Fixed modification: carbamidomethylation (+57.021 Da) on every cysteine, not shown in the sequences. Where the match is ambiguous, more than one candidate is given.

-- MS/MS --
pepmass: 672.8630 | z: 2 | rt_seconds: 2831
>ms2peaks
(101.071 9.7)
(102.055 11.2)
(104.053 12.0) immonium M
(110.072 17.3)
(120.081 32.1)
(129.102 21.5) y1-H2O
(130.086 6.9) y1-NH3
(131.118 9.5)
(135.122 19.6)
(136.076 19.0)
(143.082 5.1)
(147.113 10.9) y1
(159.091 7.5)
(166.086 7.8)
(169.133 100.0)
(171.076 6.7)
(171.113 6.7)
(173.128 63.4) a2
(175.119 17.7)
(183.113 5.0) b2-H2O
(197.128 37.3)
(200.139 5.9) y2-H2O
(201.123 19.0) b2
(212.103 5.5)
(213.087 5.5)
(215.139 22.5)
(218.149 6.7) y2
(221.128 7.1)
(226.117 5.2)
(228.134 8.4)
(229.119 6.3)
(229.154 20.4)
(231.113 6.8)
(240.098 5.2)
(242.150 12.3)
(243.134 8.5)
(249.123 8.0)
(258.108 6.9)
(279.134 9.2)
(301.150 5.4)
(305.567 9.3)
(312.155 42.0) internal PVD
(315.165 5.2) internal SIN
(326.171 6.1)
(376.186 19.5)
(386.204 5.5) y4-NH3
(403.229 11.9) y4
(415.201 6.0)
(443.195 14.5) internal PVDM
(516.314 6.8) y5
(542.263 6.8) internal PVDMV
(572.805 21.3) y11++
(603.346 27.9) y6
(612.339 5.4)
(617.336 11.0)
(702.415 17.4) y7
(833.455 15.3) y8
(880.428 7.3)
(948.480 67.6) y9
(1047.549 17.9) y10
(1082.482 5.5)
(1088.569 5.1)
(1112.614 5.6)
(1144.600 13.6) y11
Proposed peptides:
- SIPVDMVSINAAK [high, 99%]
Modifications: none; Backbone bonds with an ion: 10 of 12; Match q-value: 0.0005; Termini: one end was not made by the enzyme

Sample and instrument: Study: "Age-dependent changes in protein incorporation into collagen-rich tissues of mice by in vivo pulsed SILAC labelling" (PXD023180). Derived from Mus musculus. Experimental condition: treatment: pulsed SILAC heavy lysine diet. Protein digestion was performed with trypsin. Frag. method: HCD.